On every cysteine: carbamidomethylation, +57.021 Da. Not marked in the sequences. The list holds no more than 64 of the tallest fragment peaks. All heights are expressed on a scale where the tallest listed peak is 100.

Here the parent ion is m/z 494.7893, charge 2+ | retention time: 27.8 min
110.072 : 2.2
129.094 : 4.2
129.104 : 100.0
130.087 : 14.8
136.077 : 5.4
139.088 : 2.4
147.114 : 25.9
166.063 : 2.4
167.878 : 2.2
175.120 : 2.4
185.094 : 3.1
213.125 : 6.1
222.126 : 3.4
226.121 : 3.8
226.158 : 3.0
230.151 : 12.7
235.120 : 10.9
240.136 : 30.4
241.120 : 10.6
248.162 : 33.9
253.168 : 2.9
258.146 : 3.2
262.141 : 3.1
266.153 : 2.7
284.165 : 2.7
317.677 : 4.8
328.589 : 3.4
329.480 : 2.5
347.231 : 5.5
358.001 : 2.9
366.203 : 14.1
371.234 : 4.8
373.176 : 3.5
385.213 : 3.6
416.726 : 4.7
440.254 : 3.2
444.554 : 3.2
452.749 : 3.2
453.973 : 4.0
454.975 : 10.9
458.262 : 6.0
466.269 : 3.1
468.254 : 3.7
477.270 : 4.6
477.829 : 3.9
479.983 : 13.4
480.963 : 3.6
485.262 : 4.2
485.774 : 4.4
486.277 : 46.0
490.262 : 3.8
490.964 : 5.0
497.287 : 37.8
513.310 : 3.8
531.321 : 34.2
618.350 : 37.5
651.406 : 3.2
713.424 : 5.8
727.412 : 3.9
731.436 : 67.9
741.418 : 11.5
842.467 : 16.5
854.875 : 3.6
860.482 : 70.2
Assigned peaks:
- 147.114: y1 +K
- 248.162: y2 +T
- 347.231: y3 +V
- 531.321: y5 +PS
- 618.350: y6 +S
- 731.436: y7 +I
- 860.482: y8 +E
- 258.146: b2 +KE
- 371.234: b3 +I
- 458.262: b4 +S
- 741.418: b7 +PSV
- 842.467: b8 +T
- 129.104: y1-H2O
- 130.087: y1-NH3
- 513.310: y5-H2O
- 713.424: y7-H2O
- 240.136: b2-H2O
- 241.120: b2-NH3
- 440.254: b4-H2O
- 230.151: a2
- 486.277: precursor-NH3++
- 185.094: internal SP
- 385.213: internal ISPS
Call: KEISPSVTK
Assignment confidence: secure
Modified residues: none | Molecular formula: C43H77N11O15 | Matched intensity: 72% | Cleavages seen: 7 of 8 | Protein: RING1 and YY1-binding protein (RYBP, Q8N488) | Residues: 96-104 | Species: Homo sapiens | Neutral mass: 987.564 Da | Order not fixed by the main ion series: P5-S6

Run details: The biological source of the sample is Homo sapiens. The spectra were recorded with HCD fragmentation.